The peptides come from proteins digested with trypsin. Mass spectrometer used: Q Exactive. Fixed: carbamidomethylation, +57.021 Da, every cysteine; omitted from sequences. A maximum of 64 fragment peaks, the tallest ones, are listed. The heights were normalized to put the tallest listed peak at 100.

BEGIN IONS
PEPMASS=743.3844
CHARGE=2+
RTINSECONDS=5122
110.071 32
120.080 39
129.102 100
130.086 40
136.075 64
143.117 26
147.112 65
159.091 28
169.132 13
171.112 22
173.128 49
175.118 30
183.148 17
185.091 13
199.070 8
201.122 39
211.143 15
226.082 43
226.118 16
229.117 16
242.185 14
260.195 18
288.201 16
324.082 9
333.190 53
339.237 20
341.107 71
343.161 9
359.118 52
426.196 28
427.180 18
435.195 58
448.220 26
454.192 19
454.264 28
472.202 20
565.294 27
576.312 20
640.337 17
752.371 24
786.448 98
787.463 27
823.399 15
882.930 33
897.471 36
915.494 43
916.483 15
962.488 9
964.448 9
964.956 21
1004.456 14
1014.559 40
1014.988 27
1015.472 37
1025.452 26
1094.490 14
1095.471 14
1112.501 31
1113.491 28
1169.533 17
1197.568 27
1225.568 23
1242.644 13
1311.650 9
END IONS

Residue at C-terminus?
K = lysine.

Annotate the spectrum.
ion	m/z
y1+ +K	147.112
y2+ +W	333.190
y3+ +D	448.220
y4+ +K	576.312
y6+ +PI	786.448
y7+ +E	915.494
y8+ +V	1014.559
b3+ +END	359.118
b4+ +L	472.202
y1-H2O+	129.102
y1-NH3+	130.086
y7-H2O+	897.471
b2-H2O+	226.082
b3-H2O+	341.107
b4-H2O+	454.192
internal PIK	339.237
internal NDL	343.161
internal PIKD	454.264
imm. W	159.091

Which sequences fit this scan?
ENDLVEPIKDWK
Estimated probability: 0.99
Could also be: none in contention

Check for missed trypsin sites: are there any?
Total missed: 1 (after K9).

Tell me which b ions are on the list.
b3 and b4.